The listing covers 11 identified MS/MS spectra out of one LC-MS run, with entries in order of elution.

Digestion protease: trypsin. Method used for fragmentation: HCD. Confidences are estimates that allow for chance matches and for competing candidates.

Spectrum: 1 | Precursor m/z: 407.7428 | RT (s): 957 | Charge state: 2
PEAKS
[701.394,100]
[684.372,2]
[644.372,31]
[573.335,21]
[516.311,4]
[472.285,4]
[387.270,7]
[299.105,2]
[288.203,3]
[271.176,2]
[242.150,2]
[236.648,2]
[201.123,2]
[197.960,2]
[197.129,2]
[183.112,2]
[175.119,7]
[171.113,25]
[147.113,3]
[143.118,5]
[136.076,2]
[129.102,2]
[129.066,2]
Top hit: IGAGEVIR
Estimated probability: 99%
Explained intensity: 91%
Identified fragments: 701.394 = y7 | 644.372 = y6 | 171.113 = b2 | 573.335 = y5 | 175.119 = y1 | 387.270 = y3 | 143.118 = a2 | 516.311 = y4 | 288.203 = y2 | 271.176 = y2-NH3 | 684.372 = y7-NH3 | 242.150 = b3 | 129.066 = int GA

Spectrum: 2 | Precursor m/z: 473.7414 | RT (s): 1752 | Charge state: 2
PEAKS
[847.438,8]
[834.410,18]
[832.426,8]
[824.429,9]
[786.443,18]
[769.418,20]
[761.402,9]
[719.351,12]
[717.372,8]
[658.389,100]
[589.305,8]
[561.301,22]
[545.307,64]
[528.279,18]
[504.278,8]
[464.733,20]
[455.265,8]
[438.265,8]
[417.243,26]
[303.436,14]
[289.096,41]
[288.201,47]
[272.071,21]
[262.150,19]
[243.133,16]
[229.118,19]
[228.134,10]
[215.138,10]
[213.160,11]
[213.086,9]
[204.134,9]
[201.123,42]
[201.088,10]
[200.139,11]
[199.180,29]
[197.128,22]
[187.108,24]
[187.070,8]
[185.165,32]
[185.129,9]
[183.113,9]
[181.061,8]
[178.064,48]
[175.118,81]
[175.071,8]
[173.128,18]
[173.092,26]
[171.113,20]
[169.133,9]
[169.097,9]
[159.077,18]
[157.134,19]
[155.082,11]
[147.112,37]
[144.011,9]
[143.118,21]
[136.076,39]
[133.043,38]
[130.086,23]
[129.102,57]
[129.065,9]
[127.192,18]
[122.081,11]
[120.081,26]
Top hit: C[+57.0215]QLQEIR
Estimated probability: 99%
Explained intensity: 36% | Species: Stylophora pistillata
Identified fragments: 658.389 = y5 | 175.118 = y1 | 545.307 = y4 | 288.201 = y2 | 289.096 = b2 | 133.043 = a1 | 417.243 = y3 | 272.071 = b2-NH3 | 464.733 = p-H2O++ | 769.418 = y6-NH3 | 528.279 = y4-NH3 | 786.443 = y6

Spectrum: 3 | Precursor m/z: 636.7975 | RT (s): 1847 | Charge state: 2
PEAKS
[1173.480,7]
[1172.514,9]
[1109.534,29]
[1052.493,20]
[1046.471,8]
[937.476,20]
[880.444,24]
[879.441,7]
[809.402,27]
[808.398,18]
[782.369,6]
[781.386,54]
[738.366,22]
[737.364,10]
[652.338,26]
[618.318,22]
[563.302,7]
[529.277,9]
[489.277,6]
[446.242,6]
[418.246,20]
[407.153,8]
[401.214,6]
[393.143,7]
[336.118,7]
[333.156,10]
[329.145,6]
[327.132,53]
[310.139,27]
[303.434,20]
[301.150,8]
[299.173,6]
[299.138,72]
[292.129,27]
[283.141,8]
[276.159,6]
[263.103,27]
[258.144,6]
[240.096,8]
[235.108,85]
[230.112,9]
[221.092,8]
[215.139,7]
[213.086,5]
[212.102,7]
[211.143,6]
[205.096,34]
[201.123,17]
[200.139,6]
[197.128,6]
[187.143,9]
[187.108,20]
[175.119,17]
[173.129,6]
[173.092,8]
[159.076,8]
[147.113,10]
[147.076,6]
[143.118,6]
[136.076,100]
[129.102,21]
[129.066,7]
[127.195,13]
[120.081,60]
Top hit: YGDGVEYQVSR
Estimated probability: 99%
Explained intensity: 28%
Identified fragments: 136.076 = imm Y | 781.386 = y6 | 1109.534 = y10 | 652.338 = y5 | 880.444 = y7 | 937.476 = y8 | 1052.493 = y9 | 175.119 = y1 | 221.092 = b2 | 336.118 = b3 | 393.143 = b4 | 329.145 = int GDGV | 489.277 = y4

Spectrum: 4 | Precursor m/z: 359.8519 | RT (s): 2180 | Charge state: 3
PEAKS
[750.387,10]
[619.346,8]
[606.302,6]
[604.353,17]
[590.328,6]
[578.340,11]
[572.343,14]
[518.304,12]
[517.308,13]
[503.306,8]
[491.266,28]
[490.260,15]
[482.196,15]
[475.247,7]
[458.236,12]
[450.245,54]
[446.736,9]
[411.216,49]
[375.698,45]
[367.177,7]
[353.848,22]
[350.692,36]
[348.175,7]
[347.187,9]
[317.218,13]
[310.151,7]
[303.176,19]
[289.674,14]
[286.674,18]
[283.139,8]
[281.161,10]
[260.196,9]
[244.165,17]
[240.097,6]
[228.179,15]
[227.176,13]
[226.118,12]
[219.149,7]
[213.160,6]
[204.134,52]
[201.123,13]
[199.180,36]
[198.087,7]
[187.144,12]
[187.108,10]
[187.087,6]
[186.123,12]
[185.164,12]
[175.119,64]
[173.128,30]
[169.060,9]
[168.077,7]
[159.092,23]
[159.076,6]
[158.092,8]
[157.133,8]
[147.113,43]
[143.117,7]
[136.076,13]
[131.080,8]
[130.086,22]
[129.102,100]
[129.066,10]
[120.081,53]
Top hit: QQQDM[+15.9949]RKK
Estimated probability: 90%
Explained intensity: 26%
Identified fragments: 129.102 = y1-H2O | 411.216 = y6++ | 147.113 = y1 | 353.848 = p-H2O+++ | 130.086 = y1-NH3 | 482.196 = b4-H2O | 289.674 = y4++ | 578.340 = y4 | 281.161 = y4-NH3++ | 347.187 = y5++ | 475.247 = y7++ | 240.097 = b2-NH3

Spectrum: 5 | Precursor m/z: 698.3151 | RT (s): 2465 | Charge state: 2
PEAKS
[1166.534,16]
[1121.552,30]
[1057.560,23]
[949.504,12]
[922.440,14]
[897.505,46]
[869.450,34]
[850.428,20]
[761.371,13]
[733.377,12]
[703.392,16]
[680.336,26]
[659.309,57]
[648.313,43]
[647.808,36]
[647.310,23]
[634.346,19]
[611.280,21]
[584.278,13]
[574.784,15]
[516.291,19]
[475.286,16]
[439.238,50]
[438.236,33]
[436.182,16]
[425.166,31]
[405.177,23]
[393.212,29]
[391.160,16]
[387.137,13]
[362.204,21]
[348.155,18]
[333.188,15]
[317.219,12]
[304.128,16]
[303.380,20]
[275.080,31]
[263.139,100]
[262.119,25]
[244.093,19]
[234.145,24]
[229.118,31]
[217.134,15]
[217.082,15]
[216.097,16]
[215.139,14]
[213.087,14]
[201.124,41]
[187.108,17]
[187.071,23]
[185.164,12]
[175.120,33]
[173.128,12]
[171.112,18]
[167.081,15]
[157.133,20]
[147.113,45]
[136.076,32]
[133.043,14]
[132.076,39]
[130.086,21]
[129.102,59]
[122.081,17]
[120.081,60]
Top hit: NC[+57.0215]GDVM[+15.9949]DLIQSK
Estimated probability: 90%
Explained intensity: 21%
Identified fragments: 129.102 = y1-H2O | 147.113 = y1 | 275.080 = b2 | 1121.552 = y10 | 234.145 = y2 | 1057.560 = y10-CH4SO | 362.204 = y3 | 130.086 = y1-NH3 | 850.428 = y7 | 475.286 = y4 | 703.392 = y6 | 133.043 = imm C(cam) | 949.504 = y8

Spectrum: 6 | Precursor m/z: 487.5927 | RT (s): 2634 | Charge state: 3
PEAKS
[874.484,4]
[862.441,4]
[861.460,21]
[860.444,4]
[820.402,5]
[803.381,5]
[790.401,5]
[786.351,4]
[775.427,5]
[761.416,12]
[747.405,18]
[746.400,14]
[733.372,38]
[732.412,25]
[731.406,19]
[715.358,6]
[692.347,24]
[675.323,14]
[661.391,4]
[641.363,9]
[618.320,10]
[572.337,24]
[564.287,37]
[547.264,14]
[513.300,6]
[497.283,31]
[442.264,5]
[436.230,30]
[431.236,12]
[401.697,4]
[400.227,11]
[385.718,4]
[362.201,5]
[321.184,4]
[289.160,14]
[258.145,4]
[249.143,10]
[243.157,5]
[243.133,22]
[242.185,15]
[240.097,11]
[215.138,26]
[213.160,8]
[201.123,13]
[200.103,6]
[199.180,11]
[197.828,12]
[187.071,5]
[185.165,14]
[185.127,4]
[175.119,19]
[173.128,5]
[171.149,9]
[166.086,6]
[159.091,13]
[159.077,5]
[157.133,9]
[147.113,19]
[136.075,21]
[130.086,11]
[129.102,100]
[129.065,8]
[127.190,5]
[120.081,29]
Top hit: LKEAAQQQQFNR
Estimated probability: 99%
Explained intensity: 26%
Identified fragments: 564.287 = y4 | 436.230 = y3 | 120.081 = imm F | 692.347 = y5 | 175.119 = y1 | 242.185 = b2 | 675.323 = y5-NH3 | 289.160 = y2 | 547.264 = y4-NH3 | 641.363 = b6 | 513.300 = b5 | 803.381 = y6-NH3 | 442.264 = b4 | 820.402 = y6 | 321.184 = b6++

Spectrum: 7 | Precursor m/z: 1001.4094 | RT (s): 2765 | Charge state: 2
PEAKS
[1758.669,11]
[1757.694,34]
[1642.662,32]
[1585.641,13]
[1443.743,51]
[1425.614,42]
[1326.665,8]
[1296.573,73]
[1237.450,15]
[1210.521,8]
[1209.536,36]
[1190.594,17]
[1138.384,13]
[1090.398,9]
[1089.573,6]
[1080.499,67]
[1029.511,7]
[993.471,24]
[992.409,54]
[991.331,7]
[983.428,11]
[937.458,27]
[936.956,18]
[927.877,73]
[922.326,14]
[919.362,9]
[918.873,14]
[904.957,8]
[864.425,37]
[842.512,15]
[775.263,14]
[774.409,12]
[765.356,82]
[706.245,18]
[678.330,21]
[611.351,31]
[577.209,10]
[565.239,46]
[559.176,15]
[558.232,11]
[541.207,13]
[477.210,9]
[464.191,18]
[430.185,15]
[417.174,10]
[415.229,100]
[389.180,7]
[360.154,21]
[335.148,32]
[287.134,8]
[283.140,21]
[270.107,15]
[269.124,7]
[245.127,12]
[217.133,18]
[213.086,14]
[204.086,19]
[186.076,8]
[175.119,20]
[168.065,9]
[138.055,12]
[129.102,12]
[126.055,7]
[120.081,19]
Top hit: FPDGC[+57.0215]ESESEVSLTEC[+57.0215]R
Estimated probability: 99%
Explained intensity: 66%
Identified fragments: 765.356 = y6 | 927.877 = y16++ | 1296.573 = y11 | 1080.499 = y9 | 992.409 = p-H2O++ | 565.239 = y4 | 1425.614 = y12 | 864.425 = y7 | 1209.536 = y10 | 1757.694 = y15 | 1642.662 = y14 | 335.148 = y2 | 993.471 = y8 | 360.154 = b3 | 678.330 = y5 | 175.119 = y1 | 120.081 = imm F | 706.245 = b6 | 217.133 = a2 | 464.191 = y3 | 270.107 = int PDG | 1237.450 = b11 | 559.176 = int PDGC[+57.0215]E | 775.263 = b7-H2O | 213.086 = int PD | 918.873 = y16-H2O++ | 922.326 = b8 | 1138.384 = b10 | 1585.641 = y13 | 245.127 = b2 | 417.174 = b4 | 577.209 = b5 | 919.362 = y16-NH3++ | 991.331 = b9-H2O | 389.180 = a4
Apparently also in the isolation window: GAPANM[+15.9949]PGVTSVEYPVPGNK [z=2] - 415.229 = y4 | 558.232 = b6 | 611.351 = y6 | 774.409 = y7 | 1443.743 = y14

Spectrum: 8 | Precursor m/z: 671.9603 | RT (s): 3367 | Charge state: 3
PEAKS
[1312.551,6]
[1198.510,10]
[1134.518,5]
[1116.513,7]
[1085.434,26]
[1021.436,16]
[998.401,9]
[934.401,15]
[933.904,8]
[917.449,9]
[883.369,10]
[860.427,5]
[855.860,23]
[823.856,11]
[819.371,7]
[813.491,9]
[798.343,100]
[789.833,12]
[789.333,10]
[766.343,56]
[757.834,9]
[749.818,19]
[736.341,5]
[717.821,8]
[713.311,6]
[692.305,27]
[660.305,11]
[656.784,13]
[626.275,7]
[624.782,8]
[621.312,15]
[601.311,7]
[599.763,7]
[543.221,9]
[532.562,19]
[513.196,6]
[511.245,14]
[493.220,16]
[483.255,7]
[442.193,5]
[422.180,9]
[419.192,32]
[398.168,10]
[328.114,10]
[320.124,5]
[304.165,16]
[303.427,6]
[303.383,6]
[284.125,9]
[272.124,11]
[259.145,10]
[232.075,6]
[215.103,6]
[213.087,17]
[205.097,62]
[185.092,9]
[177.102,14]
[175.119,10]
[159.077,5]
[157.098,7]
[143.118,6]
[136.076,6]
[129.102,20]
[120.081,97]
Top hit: FGVDPDANLSDM[+15.9949]DKAC[+57.0215]SR
Estimated probability: 99%
Explained intensity: 84%
Identified fragments: 798.343 = y14++ | 120.081 = imm F | 205.097 = b2 | 766.343 = y14-CH4SO++ | 419.192 = b4 | 692.305 = y12++ | 1085.434 = y9 | 855.860 = y15++ | 129.102 = int GV-CO | 749.818 = y13++ | 213.087 = int DP | 304.165 = b3 | 493.220 = y4 | 1021.436 = y9-CH4SO | 621.312 = y5 | 934.401 = y8-CH4SO | 177.102 = a2 | 656.784 = y11++ | 789.833 = y14-NH3++ | 823.856 = y15-CH4SO++ | 660.305 = y12-CH4SO++ | 272.124 = int GVD | 883.369 = y7 | 175.119 = y1 | 398.168 = int PDAN | 328.114 = int DPD | 789.333 = y14-H2O++ | 1198.510 = y10 | 543.221 = y9++ | 185.092 = int DP-CO | 998.401 = y8 | 284.125 = int PDA | 422.180 = y3 | 933.904 = y17++ | 717.821 = y13-CH4SO++ | 624.782 = y11-CH4SO++ | 599.763 = y10++ | 157.098 = int GV | 232.075 = int AC[+57.0215] | 215.103 = int VD | 1312.551 = y11 | 1134.518 = y10-CH4SO | 442.193 = y7++ | 736.341 = y6

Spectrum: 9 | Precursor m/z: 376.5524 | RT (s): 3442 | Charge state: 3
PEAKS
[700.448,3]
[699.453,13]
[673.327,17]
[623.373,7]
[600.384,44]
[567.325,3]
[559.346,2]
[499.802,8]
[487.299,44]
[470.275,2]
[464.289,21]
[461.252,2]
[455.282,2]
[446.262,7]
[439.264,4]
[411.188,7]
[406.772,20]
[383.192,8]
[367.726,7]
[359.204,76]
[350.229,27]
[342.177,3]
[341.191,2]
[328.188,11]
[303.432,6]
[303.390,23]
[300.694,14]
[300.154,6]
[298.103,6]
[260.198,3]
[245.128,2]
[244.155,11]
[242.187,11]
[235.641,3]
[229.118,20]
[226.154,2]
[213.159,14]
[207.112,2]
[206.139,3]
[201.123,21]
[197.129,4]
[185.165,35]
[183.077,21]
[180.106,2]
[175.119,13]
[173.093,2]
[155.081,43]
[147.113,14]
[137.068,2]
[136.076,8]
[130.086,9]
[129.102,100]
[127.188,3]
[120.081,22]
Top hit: EADLVIKPSR
Estimated probability: 99%
Explained intensity: 60%
Identified fragments: 359.204 = y3 | 600.384 = y5 | 487.299 = y4 | 185.165 = int LV-CO | 350.229 = y6++ | 464.289 = y8++ | 183.077 = b2-H2O | 201.123 = int DL-CO | 229.118 = int DL | 406.772 = y7++ | 213.159 = int LV | 300.694 = y5++ | 699.453 = y6 | 175.119 = y1 | 244.155 = y4++ | 328.188 = int DLV | 242.187 = int IK | 499.802 = y9++ | 411.188 = b4-H2O | 300.154 = int ADL | 298.103 = b3-H2O | 235.641 = y4-NH3++ | 342.177 = y3-NH3 | 180.106 = y3++ | 455.282 = y8-H2O++ | 226.154 = int KP | 173.093 = a2 | 341.191 = y3-H2O | 470.275 = y4-NH3 | 245.128 = y2-NH3

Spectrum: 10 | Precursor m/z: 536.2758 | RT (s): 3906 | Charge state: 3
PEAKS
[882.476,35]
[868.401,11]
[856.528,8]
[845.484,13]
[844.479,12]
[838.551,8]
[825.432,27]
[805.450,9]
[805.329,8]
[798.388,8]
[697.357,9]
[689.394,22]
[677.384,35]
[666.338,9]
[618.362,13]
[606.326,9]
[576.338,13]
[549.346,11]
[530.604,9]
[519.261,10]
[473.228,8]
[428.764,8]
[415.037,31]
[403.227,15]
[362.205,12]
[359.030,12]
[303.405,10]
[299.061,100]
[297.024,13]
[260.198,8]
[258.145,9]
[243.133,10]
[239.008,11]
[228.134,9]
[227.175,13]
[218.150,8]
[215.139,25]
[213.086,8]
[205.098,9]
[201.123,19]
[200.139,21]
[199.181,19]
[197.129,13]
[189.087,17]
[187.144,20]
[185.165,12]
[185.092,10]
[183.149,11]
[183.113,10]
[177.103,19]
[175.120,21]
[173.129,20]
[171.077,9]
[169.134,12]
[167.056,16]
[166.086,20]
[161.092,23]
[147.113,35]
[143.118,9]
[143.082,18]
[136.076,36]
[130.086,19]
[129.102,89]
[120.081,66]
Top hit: KM[+15.9949]EAAEEIADKLSR
Estimated probability: 90%
Explained intensity: 7%
Identified fragments: 689.394 = y6 | 175.120 = y1 | 618.362 = y5 | 666.338 = y12++ | 530.604 = p-NH3+++ | 805.329 = b7

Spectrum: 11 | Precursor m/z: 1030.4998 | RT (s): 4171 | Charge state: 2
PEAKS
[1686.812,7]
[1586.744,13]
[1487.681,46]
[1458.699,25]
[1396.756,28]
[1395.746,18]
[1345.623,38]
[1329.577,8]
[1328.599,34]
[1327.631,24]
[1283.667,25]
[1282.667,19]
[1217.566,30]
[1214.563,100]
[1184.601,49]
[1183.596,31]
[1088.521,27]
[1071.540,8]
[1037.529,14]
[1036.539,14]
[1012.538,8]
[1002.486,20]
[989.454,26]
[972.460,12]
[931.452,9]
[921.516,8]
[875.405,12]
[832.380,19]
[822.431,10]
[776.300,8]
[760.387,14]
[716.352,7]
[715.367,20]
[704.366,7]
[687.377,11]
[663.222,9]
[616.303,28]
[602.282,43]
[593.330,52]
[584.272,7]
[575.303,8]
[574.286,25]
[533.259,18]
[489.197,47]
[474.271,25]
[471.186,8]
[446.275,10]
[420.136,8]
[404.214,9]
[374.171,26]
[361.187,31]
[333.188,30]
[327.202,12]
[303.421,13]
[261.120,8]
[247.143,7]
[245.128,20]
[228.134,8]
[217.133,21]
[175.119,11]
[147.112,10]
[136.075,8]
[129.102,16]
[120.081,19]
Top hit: PFEDLIQEVNDNIEQEK
Estimated probability: 99%
Explained intensity: 41%
Identified fragments: 489.197 = b4 | 602.282 = b5 | 1345.623 = y11 | 1328.599 = y11-NH3 | 1217.566 = y10 | 1088.521 = y9 | 989.454 = y8 | 374.171 = b3 | 574.286 = a5 | 1458.699 = y12 | 217.133 = a2 | 245.128 = b2 | 715.367 = b6 | 120.081 = imm F | 533.259 = y4 | 129.102 = y1-H2O | 760.387 = y6 | 875.405 = y7 | 972.460 = b8 | 147.112 = y1 | 404.214 = y3 | 1071.540 = b9 | 471.186 = b4-H2O | 584.272 = b5-H2O | 1686.812 = y14